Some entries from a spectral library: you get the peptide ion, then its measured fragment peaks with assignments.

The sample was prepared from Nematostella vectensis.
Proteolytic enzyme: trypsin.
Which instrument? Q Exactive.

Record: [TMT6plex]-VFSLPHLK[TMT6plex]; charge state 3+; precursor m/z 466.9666
110.071	275	imm H
120.080	58	imm F
162.102	27	?
166.060	144	?
176.159	42	?
207.123	199	PH-CO internal
219.146	33	?
223.154	43	HL-CO internal
230.169	305	cleaved tag
235.118	334	PH internal
248.180	27	?
251.149	53	HL internal
281.680	27	?
301.242	70	a1
329.237	180	b1
348.201	23	LPH internal
375.270	29	?
376.274	701	y1
449.234	79	?
469.288	25	?
476.305	253	b2
488.355	38	?
489.357	999	y2
533.327	24	?
535.342	105	a3
545.326	254	b3-H2O
562.332	37	?
563.336	849	b3
626.415	799	y3
630.414	35	?
636.400	115	?
648.425	188	a4
658.409	148	b4-H2O
675.418	27	?
676.420	735	b4
723.468	406	y4
773.471	23	b5
882.536	31	a6
910.532	71	b6
932.648	28	?
Assignment confidence: high

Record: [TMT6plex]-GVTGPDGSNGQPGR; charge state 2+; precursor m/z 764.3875
112.086	128	imm R-NH3
140.047	174	?
158.092	78	y1-NH3
175.118	214	y1
176.159	133	?
188.159	104	?
230.170	999	cleaved tag
247.196	88	?
269.159	68	?
287.190	247	b1
312.165	325	y3-NH3
329.192	181	y3
358.264	234	a2
359.212	164	?
376.274	249	?
386.259	298	b2
446.244	135	?
473.327	82	?
477.322	73	?
487.307	222	b3
544.327	126	b4
559.329	148	?
570.379	165	?
660.373	87	?
682.478	95	?
684.492	113	?
720.405	86	?
742.370	90	?
746.418	85	?
755.380	80	parent-H2O^2
755.875	164	parent-NH3^2
756.406	393	b6
772.367	741	y8
1041.467	166	y11
1142.520	196	y12
1171.581	70	a11
1199.579	159	b11
1298.596	103	?
1352.618	121	?
1369.644	367	?
Assignment confidence: high

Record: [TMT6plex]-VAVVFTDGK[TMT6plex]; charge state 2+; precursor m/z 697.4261
158.135	23	?
171.112	26	AV internal
176.159	140	?
188.159	68	?
219.154	25	?
229.166	21	?
230.169	979	cleaved tag
270.180	30	AVV internal
275.170	21	?
301.243	364	a1
328.253	26	?
329.237	539	b1
372.280	76	a2
376.275	94	y1
400.274	667	b2
432.293	24	?
433.296	999	y2
471.347	111	a3
499.342	670	b3
548.322	147	y3
570.416	42	a4
598.411	432	b4
649.369	227	y4
665.411	39	?
675.412	37	?
688.419	66	parent-H2O^2
717.482	27	a5
745.478	167	b5
796.437	450	y5
846.526	59	b6
895.505	398	y6
961.552	294	b7
994.574	183	y7
1018.577	28	b8
1036.585	29	?
1065.611	354	y8
1164.681	94	?
1217.707	22	?
1218.700	55	?
1235.716	357	?
Assignment confidence: high

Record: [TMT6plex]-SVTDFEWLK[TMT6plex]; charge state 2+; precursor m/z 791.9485
101.115	85	?
104.053	91	?
110.071	498	?
120.081	218	imm F
136.075	228	?
140.047	87	?
159.091	90	imm W
167.081	79	?
175.118	200	?
176.159	195	?
185.091	80	?
188.159	128	?
227.102	88	?
230.169	999	cleaved tag
248.180	405	?
285.146	117	?
289.206	74	a1
317.201	248	b1
324.154	85	?
350.667	118	?
376.275	514	y1
388.276	74	a2
416.270	125	b2
489.358	201	y2
569.286	124	?
632.343	416	b4
675.437	226	y3
700.327	82	?
779.410	107	b5
782.942	94	parent-H2O^2
804.476	80	y4
908.452	345	b6
951.546	201	y5
1066.541	106	a7
1094.533	159	b7
1167.619	96	y7
1207.614	106	b8
1353.728	88	?
1397.801	90	?
1424.756	249	?
Assignment confidence: high

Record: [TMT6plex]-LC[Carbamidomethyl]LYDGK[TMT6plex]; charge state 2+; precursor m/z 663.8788
110.071	61	?
133.042	19	imm C(cam)
136.075	45	imm Y
158.135	35	?
176.159	145	?
188.159	100	?
229.166	22	?
230.169	999	cleaved tag
246.126	55	C[Carbamidomethyl]L-CO internal
274.121	37	C[Carbamidomethyl]L internal
315.258	244	a1
343.252	359	b1
376.274	87	y1
412.274	33	?
433.295	927	y2
475.288	86	a2
503.282	322	b2
525.356	21	?
548.322	191	y3
588.371	123	a3
616.366	210	b3
618.370	38	?
711.383	255	y4
751.434	48	a4
779.428	123	b4
822.472	23	?
824.467	134	y5
827.369	36	?
894.454	527	b5
951.477	46	b6
967.471	29	y6-NH3
969.487	84	?
984.497	280	y6
1012.486	26	?
1097.581	137	?
1139.592	19	?
1150.607	21	?
1151.597	120	?
1168.618	488	?
1308.735	42	?
Assignment confidence: high

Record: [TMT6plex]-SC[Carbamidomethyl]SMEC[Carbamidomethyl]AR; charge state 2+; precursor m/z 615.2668
102.055	63	imm E
104.053	99	imm M
112.087	108	imm R-NH3
114.066	54	?
115.086	64	?
116.070	75	?
133.043	210	imm C(cam)
158.092	148	y1-NH3
175.118	477	y1
176.159	88	?
188.159	79	?
204.079	47	C[Carbamidomethyl]A-CO internal
229.129	91	y2-NH3
230.169	372	cleaved tag
232.074	46	C[Carbamidomethyl]A internal
246.155	67	y2
248.180	53	?
289.205	69	a1
317.201	95	b1
389.159	89	y3-NH3
406.185	177	y3
477.231	70	b2
546.249	42	b3-H2O
551.298	117	?
564.263	220	b3
569.760	112	?
667.308	71	a4
695.303	244	b4
753.298	77	y6
796.349	112	a5
824.344	362	b5
893.364	73	?
913.328	106	y7
956.377	79	a6
984.374	172	b6
1000.361	147	?
1054.374	137	?
1071.397	399	?
1072.394	999	?
1211.512	119	?
Assignment confidence: high